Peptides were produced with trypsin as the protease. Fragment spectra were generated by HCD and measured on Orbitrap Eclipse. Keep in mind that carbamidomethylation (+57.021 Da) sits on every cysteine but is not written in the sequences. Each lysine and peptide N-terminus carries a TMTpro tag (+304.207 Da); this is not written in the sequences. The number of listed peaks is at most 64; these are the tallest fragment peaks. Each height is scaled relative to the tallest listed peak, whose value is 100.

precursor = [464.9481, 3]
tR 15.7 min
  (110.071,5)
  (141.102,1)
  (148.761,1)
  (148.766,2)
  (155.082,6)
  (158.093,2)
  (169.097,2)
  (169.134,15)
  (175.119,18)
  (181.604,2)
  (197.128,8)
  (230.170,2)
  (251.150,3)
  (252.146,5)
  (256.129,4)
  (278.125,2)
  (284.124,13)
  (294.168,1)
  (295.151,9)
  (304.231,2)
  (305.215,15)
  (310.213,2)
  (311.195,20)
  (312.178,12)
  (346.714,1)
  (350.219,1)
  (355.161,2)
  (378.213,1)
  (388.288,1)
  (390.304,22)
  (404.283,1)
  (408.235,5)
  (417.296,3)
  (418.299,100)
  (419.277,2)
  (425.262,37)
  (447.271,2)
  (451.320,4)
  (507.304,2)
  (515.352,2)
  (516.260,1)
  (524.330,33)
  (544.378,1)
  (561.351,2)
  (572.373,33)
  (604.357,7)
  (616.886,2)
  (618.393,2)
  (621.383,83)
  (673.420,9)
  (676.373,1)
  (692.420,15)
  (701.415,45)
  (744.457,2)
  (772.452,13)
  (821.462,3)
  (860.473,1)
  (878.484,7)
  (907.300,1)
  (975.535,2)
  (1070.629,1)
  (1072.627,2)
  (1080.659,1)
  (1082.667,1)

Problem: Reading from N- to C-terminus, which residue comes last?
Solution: That is arginine (R).

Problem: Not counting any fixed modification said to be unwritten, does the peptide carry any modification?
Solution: The answer is no.

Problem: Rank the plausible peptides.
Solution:
  LPGEAPVIHR (99%)

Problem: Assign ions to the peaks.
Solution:
ion	m/z
imm(H)	110.07
AP-CO internal	141.10
PG internal	155.08
y1-NH3	158.09
AP internal	169.10
PV-CO internal	169.13
y1	175.12
PV internal	197.13
IH internal	251.15
PGE internal	284.12
y2-H2O	294.17
y2-NH3	295.15
cleaved tag	305.22
PVI internal	310.21
y5 2+	311.20
y2	312.18
y6 2+	346.71
VIH internal	350.22
PGEA internal	355.16
a1	390.30
y3-NH3	408.24
b1	418.30
y3	425.26
PVIH internal	447.27
y4-NH3	507.30
b2	515.35
y4	524.33
a3	544.38
b3	572.37
y5-NH3	604.36
y5	621.38
a4	673.42
y6	692.42
b4	701.42
a5	744.46
b5	772.45
y7	821.46
y8-H2O	860.47
y8	878.48
y9	975.54

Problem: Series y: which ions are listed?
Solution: y1, y2, y3, y4, y5, y6, y7, y8 and y9.

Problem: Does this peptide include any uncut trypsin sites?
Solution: There are none.

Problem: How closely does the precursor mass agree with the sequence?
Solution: Calc. m/z 464.9476, error +1.1 ppm.